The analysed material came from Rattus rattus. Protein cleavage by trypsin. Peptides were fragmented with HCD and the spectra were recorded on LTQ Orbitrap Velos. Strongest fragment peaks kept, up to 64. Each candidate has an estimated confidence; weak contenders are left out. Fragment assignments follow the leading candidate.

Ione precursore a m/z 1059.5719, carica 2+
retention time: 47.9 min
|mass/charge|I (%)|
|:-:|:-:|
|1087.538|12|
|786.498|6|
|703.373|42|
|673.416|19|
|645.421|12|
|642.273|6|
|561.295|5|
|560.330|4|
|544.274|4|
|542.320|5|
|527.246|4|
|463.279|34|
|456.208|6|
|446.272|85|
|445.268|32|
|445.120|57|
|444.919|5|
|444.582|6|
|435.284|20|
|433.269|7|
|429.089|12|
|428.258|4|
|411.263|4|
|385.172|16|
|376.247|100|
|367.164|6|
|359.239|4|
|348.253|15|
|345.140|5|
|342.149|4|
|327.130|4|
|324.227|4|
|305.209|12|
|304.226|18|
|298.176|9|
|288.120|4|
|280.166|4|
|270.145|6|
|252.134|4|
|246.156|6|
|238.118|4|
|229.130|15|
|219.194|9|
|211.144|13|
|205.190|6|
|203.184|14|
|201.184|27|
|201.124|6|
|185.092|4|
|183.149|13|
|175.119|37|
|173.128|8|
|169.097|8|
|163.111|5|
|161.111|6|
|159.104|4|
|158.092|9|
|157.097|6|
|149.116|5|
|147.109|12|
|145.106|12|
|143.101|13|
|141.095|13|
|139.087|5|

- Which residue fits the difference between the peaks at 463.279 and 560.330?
  A difference of 97.051 is observed; it matches proline (P), residue mass 97.053.

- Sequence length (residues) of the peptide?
  It contains 19 residues.

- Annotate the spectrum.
  y1 (175.119), y2 (246.156), y3 (359.239), y4 (446.272), y5 (561.295), y7 (703.373), y11 (1087.538), y11^2 (544.274), b1 (376.247), b2 (463.279), b3 (560.330), b4 (673.416), b5 (786.498), y1-17 (158.092), y2-17 (229.130), y4-18 (428.258), b2-18 (445.268), b3-18 (542.320), a1 (348.253), a2 (435.284), a4 (645.421), int SP-28 (157.097), int AP (169.097), int LS-28 (173.128), int PL-28 (183.149), int SP (185.092), int LS (201.124), int PL (211.144), int PAT-18 (252.134), int PAT (270.145), int SPL-18 (280.166), int ATD (288.120), int SPL (298.176), int PLL (324.227), int AADS (345.140), int PATD (385.172), int SPLL (411.263), int PATDA (456.208), int PATDAA (527.246), whole tag (305.209)

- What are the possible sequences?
  1. (itraq8)-ASPLLSSAPATDAADSIAR	0.99

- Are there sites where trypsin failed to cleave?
  No missed cleavages.

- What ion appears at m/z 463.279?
  It is b2 at m/z 463.279: the first 2 residues (AS), charge 1+.

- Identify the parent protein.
  Leucine rich repeats and calponin homology domain containing 3 (Lrch3, D3ZWD1, Rattus norvegicus), residues 620 to 638.